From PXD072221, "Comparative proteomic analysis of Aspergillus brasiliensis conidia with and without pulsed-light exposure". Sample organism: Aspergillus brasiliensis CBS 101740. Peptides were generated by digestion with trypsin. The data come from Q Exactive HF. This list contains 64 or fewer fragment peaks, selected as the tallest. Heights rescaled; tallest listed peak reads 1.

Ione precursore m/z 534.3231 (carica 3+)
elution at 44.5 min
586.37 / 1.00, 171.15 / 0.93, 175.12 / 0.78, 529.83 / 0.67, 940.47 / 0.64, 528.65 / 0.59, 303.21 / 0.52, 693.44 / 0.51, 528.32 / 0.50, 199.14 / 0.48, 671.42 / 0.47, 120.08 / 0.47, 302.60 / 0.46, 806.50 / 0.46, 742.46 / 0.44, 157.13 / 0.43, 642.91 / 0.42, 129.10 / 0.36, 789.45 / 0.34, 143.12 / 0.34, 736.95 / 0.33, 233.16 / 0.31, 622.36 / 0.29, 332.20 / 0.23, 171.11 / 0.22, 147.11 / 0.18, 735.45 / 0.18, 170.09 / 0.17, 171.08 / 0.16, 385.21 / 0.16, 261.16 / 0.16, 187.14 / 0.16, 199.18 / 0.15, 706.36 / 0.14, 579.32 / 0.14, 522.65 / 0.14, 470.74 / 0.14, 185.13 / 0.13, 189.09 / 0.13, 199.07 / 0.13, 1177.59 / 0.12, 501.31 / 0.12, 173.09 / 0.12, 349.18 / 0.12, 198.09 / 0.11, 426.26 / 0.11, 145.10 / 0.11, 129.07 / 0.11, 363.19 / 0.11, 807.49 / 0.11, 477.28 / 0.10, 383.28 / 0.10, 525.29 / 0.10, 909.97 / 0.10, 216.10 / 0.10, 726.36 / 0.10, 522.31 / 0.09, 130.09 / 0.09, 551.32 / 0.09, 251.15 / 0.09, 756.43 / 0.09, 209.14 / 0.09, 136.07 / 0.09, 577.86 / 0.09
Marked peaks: 175.12 [y1]; 303.21 [y2]; 579.32 [y4]; 789.45 [y6]; 529.83 [y8^2+]; 586.37 [y9^2+]; 642.91 [y10^2+]; 693.44 [y11^2+]; 736.95 [y12^2+]; 216.10 [b2]; 577.86 [y9-NH3^2+]; 198.09 [b2-H2O]; 199.07 [b2-NH3]; 528.32 [precursor-H2O^3+]; 528.65 [precursor-NH3^3+]; 383.28 [LLR internal]; 120.08 [F immonium]
Putative peptide: QSTLLLRPLFEKR
ID confidence: 99%
Share of listed intensity explained: 40%
Bonds covered: 9 of 12
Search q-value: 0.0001
Organism: Aspergillus brasiliensis
Order taken from the database: L6-R7, P8-L9, F10-E11